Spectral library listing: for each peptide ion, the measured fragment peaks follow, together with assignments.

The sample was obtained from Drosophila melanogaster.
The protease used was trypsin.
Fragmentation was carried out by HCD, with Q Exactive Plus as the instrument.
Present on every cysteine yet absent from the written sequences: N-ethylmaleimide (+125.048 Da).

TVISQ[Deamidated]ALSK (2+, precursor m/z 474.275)
70.07 9
72.08 13 immonium V
74.06 5 a1
84.05 3
86.10 63 immonium L/I
101.07 4
110.07 3
120.08 5
128.11 3
129.10 10 y1-H2O
136.08 5
137.12 4
147.11 11 y1
157.13 14 int(AL-CO)
173.13 100 a2
182.04 8
185.13 8 int(AL)
185.17 3
195.08 5
201.12 46 b2
213.09 4
215.14 5
234.15 5 y2
260.20 13
310.21 6
347.23 4 y3
357.71 3
358.21 8
361.24 3
374.22 3 y7(2+)
401.20 5 int(ISQ[Deamidated]A)
418.27 4 y4
456.32 15
634.34 21 y6
642.37 15
646.33 4
715.42 3
747.43 55 y7
761.36 9
832.39 4
How sure: 0.98

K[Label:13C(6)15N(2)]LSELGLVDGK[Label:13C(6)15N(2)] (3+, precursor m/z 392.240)
86.10 100 immonium L/I
88.04 5 immonium D
90.10 27
110.07 13
114.09 22
120.08 48
128.11 6
129.10 5
137.10 5
137.12 15 y1-H2O
143.12 13
147.11 5
149.02 11
155.13 10 y1
171.11 5
185.13 11
200.14 5
212.15 31 y2
219.15 19
251.10 17
272.17 8
279.10 9
298.21 5
327.18 24 y3
350.69 5
407.23 8
426.24 35 y4
455.74 6
464.25 58
466.28 24 b4
486.37 5
525.34 12
537.28 6
537.78 61
539.33 7 y5
596.35 20 y6
618.37 5 b6-H2O
636.38 13 b6
640.37 12
749.47 5 b7
How sure: 0.99

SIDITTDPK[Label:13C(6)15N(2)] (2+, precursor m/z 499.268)
70.07 9 immonium P
72.08 12
84.05 3
84.08 7
86.10 34 immonium L/I
87.06 3
90.10 4
102.06 3
110.07 15
120.08 4
128.11 3
129.10 7
136.08 4
137.12 6 y1-H2O
147.11 3
155.13 5 y1
173.13 100 a2
175.12 4
185.09 4
185.13 4
185.17 3
201.12 28 b2
229.12 4 int(ID)
234.17 4 y2-H2O
252.18 46 y2
265.12 3
267.11 6
272.17 6
288.20 3
316.15 15 b3
376.24 7
468.26 3 y4
470.27 3
471.30 4
569.30 11 y5
682.39 7 y6
715.34 4
730.45 6
797.41 41 y7
859.49 4
How sure: 0.99

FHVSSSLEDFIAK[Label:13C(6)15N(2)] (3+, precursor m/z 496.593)
110.07 12 immonium H
120.08 100 immonium F
137.10 8
137.12 16 y1-H2O
155.13 21 y1
173.13 10
199.07 10
204.13 10
217.08 8 int(ED-CO)
226.16 53 y2
235.11 10 int(DF-CO)
242.11 13
245.08 9 int(ED)
263.10 14 int(DF)
285.13 36 b2
339.25 15 y3
347.69 9
384.20 24 b3
392.15 15 int(EDF)
471.24 14 b4
477.27 25
486.32 22 y4
500.26 9
540.26 13 b5-H2O
585.30 15
601.34 57 y5
609.28 32
624.34 20
627.29 52 b6-H2O
645.30 33 b6
664.35 23
712.38 22 y6-H2O
714.34 27
730.39 94 y6
740.37 12 b7-H2O
752.49 11
758.38 11 b7
777.44 10
843.47 11 y7
861.41 10
How sure: 0.99

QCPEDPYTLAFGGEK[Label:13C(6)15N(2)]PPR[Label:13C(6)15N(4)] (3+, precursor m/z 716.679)
153.07 8
185.13 8 y1
185.17 33
199.11 10 int(PE-CO)
201.07 12
213.16 14
227.10 15 int(PE)
311.12 14
312.10 41
312.16 10
329.13 35 a2
339.11 9 b2-H2O
340.10 10 b2-NH3
342.13 43 int(PED)
357.12 27 b2
379.23 27 y3
453.25 12 y8(2+)
501.29 10
515.34 11 y4
597.97 47 y16(3+)
600.36 9
680.24 15 b5-H2O
686.35 16
710.68 45 prec-H2O(3+)
725.39 10
725.90 81 y13(2+)
756.45 13
758.43 34 y7
783.41 31 y14(2+)
833.43 9
847.93 11 y15(2+)
895.96 11
896.46 100 y16(2+)
903.52 9
905.50 33 y8
976.53 28 y9
1009.57 10
1089.62 12 y10
1190.67 10 y11
1218.64 30
How sure: 0.99